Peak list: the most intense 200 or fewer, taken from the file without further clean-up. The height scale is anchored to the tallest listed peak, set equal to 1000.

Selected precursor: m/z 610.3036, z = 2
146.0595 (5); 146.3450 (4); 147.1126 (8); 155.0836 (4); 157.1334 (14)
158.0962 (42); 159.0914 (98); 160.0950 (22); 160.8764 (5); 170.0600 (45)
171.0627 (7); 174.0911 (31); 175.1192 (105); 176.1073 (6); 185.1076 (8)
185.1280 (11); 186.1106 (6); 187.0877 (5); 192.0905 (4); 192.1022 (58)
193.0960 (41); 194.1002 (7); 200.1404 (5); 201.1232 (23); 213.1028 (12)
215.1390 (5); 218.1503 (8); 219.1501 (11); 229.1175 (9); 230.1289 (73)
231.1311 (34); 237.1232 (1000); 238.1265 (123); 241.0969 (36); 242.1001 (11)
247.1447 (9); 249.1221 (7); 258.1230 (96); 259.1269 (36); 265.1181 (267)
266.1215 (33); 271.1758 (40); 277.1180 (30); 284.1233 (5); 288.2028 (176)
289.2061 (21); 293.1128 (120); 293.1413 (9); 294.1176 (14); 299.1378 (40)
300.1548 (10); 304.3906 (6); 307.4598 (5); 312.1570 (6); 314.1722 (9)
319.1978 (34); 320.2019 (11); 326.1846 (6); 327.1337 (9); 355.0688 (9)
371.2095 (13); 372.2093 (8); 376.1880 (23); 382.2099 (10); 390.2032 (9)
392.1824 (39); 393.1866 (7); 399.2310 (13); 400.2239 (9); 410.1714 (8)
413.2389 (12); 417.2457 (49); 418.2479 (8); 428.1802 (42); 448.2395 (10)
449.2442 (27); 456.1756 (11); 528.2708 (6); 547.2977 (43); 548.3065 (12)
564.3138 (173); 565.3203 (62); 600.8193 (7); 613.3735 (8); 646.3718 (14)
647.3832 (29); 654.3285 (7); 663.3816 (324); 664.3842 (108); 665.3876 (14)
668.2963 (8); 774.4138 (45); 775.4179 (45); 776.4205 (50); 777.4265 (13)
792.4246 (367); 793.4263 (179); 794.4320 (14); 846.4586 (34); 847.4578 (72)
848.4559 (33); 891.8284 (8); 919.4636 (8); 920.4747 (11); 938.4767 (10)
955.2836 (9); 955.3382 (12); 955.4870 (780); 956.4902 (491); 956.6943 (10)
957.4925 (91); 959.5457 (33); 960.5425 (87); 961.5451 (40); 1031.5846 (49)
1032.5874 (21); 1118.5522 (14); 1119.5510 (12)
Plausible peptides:
  TYYEVFEIR [firm, 99%]
Modified residues: none | Calculated mass: 1218.5921 Da | Share of listed intensity explained: 75% | Cleavages seen: 8 of 8 | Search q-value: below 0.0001 | Precursor neutral mass: 1218.593 Da
Labelled peaks: 237.1232 (a2); 955.4870 (y7); 956.4902 (y7 13C); 792.4246 (y6); 663.3816 (y5); 265.1181 (b2); 793.4263 (y6 13C); 288.2028 (y2); 564.3138 (y4); 238.1265 (a2 13C); 293.1128 (int(YE)); 664.3842 (y5 13C); 175.1192 (y1); 957.4925 (y7 13C2); 565.3203 (y4 13C); 417.2457 (y3); 774.4138 (y6-H2O); 428.1802 (b3); 299.1378 (int(YY-CO)); 271.1758 (y2-NH3); 392.1824 (int(YEV)); 266.1215 (b2 13C); 277.1180 (int(FE)); 376.1880 (int(EVF)); 201.1232 (int(EV-CO)); 289.2061 (y2 13C); 794.4320 (y6 13C2); 294.1176 (int(YE) 13C); 665.3876 (y5 13C2); 1118.5522 (y8); 399.2310 (y3-H2O); 1119.5510 (y8 13C); 219.1501 (int(VF-CO)); 456.1756 (int(YYE)); 390.2032 (int(FEI)); 247.1447 (int(VF)); 327.1337 (int(YY)); 229.1175 (int(EV)); 418.2479 (y3 13C); 410.1714 (b3-H2O); 249.1221 (int(FE-CO)); 393.1866 (int(YEV) 13C)
Probable second peptide in the scan: WALAEVVETAK, charge 2, m/z 608.83; its peaks: 147.1126 (y1); 218.1503 (y2); 258.1230 (b2); 319.1978 (y3); 371.2095 (b3); 448.2395 (y4); 646.3718 (y6); 775.4179 (y7); 846.4586 (y8); 959.5457 (y9)

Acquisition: Recorded for this sample: organism: Bdellovibrio bacteriovorus; material: cells; extract: whole cell extract; method: Q Exactive, HCD, 120 min gradient. The digesting enzyme was trypsin. Note that fragmentation was by HCD.